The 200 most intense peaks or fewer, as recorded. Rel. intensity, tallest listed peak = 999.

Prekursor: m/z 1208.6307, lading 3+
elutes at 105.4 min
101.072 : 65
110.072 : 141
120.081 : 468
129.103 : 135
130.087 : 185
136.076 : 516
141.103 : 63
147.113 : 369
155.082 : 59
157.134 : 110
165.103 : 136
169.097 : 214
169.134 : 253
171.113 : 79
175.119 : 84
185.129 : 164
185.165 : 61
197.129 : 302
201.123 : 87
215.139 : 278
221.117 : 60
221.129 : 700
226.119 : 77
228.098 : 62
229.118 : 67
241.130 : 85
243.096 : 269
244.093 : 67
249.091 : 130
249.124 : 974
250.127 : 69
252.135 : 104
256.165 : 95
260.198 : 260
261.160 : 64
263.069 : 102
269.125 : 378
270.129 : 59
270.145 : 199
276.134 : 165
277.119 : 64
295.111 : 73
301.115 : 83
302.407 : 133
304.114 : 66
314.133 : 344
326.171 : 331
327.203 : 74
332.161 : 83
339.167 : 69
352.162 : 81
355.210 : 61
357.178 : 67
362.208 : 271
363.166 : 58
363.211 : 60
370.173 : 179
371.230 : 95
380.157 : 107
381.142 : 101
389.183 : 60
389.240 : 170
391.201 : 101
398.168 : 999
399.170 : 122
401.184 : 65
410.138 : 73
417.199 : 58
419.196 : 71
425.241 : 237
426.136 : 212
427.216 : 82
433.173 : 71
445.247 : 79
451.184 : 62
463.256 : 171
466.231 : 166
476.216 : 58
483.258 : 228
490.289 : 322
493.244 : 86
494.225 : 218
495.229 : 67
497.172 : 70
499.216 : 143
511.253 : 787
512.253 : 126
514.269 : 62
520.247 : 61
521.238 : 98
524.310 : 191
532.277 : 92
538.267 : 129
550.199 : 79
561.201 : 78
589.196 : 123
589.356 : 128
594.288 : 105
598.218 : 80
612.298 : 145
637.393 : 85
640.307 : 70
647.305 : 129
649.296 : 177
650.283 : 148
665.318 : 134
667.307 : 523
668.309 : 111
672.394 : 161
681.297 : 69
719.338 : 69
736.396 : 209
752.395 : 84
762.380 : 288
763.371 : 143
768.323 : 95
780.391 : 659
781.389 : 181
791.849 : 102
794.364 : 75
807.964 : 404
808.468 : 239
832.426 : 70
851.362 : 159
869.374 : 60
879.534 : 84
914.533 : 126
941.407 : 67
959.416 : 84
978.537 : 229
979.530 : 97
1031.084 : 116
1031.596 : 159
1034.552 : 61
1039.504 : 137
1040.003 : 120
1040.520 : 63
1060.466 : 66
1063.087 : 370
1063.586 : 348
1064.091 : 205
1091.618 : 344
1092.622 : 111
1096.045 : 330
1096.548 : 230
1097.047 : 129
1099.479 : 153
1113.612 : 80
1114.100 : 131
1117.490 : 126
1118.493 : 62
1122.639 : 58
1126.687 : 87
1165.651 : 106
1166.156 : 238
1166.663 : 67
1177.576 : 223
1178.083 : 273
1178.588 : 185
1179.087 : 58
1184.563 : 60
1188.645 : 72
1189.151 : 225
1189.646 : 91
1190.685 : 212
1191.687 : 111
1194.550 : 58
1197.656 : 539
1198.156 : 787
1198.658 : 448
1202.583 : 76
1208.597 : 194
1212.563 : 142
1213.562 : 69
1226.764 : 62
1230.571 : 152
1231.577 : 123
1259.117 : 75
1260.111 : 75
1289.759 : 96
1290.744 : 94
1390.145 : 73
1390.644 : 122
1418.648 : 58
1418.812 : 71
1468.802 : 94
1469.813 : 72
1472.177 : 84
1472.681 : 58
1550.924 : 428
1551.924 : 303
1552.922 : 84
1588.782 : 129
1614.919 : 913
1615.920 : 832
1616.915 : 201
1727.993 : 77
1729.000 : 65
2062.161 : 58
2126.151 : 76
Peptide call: TFITSDFM(ox)TGIPATPGNEIPVEVVLK(gg)M(ox)VTEIK
Estimated confidence: 99%
Other possibilities: n/a
Modifications: oxidation on M8, a diglycine remnant of ubiquitin on K26 and oxidation on M27 | Formula: C162H263N37O52S2 | Theoretical neutral mass: 3622.8514 Da | Matched intensity: 57% | Source protein: GMP synthase [glutamine-hydrolyzing] (GMPS, P49915) | Protein's organism: Homo sapiens
Ion assignments:
  398.168 internal PGNE
  249.124 b2
  1614.919 y13
  1615.920 y13 isotope
  511.253 internal PGNEI
  1198.156 y21++ isotope
  221.129 a2
  1197.656 y21++
  120.081 Imm-F
  1198.658 y21++ 2nd isotope
  1550.924 y13-CH4SO
  807.964 y13++
  269.125 internal PGN
  1063.087 y18++
  147.113 y1
  1063.586 y18++ isotope
  1091.618 y8
  326.171 internal PVE
  490.289 y4
  1551.924 y13-CH4SO isotope
  362.208 b3
  260.198 y2
  808.468 y13++ isotope
  1166.156 y21-CH4SO++ isotope
  425.241 internal PVEV
  978.537 y7
  1189.151 y21-NH3++
  1190.685 y9
  736.396 y6
  1064.091 y18++ 2nd isotope
  1616.915 y13 2nd isotope
  270.145 internal PAT
  524.310 internal PVEVV
  130.087 y1-NH3
  370.173 internal TPGN
  463.256 b4
  389.240 y3
  672.394 y6-CH4SO
  1099.479 b10-H2O
  1230.571 b11
  1212.563 b11-H2O
  129.103 y1-H2O
  665.318 b6
  538.267 internal PATPGN
  647.305 b6-H2O
  589.356 y5
  1117.490 b10
  914.533 y7-CH4SO
  512.253 internal PGNEI isotope
  1231.577 b11 isotope
  399.170 internal PGNE isotope
  1031.084 y18-CH4SO++
  1191.687 y9 isotope
  1092.622 y8 isotope
  1165.651 y21-CH4SO++
  252.135 internal PAT-H2O
  1289.759 y10
  371.230 y3-H2O
  532.277 b5-H2O
  1189.646 y21-NH3++ isotope
  1126.687 y9-CH4SO
  637.393 internal PVEVVL
  1552.922 y13-CH4SO 2nd isotope
  959.416 b8
  301.115 internal GNE
  1113.612 y19++
  445.247 b4-H2O
  1727.993 y14
  1202.583 a11
  410.138 internal DFM(ox)
  1188.645 y21-H2O++
  419.196 internal M(ox)TGI
  497.172 internal SDFM(ox)
  339.167 internal NEI-H2O
  250.127 b2 isotope
  1213.562 b11-H2O isotope
  1166.663 y21-CH4SO++ 2nd isotope
  941.407 b8-H2O
  357.178 internal NEI
  1060.466 b9
  304.114 internal TSD
  1729.000 y14 isotope
  1118.493 b10 isotope
  451.184 internal TSDF
  363.211 b3 isotope
  270.129 internal PGN isotope
  417.199 internal ITSD

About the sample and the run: Sample species: Homo sapiens. Conditions of this sample: strain: U2OS; material: cells; treatment: MG132 (proteasome inhibitor); dose: 10 µM; time: 4 h; medium: DMEM with 10% fetal bovine serum; extract: diGly (K-ε-GG) antibody enrichment; fraction: pool P1. Digestion enzyme: trypsin. Setup: Q Exactive, HCD.